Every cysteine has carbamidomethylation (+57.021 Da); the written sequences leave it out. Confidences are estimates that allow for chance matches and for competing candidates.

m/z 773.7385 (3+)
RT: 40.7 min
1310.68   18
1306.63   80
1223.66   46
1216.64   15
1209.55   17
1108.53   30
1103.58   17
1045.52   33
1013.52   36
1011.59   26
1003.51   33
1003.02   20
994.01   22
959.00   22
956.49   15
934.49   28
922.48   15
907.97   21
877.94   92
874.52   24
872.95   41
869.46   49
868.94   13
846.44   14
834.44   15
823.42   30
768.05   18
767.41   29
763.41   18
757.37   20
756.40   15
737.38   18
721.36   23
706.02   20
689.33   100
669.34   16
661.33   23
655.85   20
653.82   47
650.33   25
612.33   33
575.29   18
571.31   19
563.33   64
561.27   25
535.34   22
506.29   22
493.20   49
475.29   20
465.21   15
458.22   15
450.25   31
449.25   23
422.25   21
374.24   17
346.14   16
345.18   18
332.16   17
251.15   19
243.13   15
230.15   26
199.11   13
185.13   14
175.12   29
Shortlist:
1. TKDMVVTAYSPLGSPDRPWAK (probable, 90%)
Formula: C104H163N27O31S; Precursor mass error: +8.9 ppm; Explained intensity: 27%; Cleavages seen: 11 of 20; Organism: Psylliodes chrysocephalus; Stretches of unproven order: T1-K2, T7-A8, P11-L12, P15-K21
Peaks accounted for: 230.15 = b2, 345.18 = b3, 346.14 = int. DMV, 575.29 = b5, 612.33 = y11²⁺, 655.85 = y12²⁺, 737.38 = y13²⁺, 768.05 = precursor-NH3³⁺, 823.42 = y15²⁺, 846.44 = b8, 869.46 = y7, 872.95 = y16²⁺, 922.48 = y17²⁺, 956.49 = y8, 1013.52 = y9, 1045.52 = y19²⁺, 1223.66 = y11, 1310.68 = y12

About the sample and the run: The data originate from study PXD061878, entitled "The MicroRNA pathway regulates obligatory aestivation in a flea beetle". The sample under study is from Psylliodes chrysocephalus. Peptides were produced with trypsin as the protease. Which instrument and fragmentation? Q Exactive and HCD.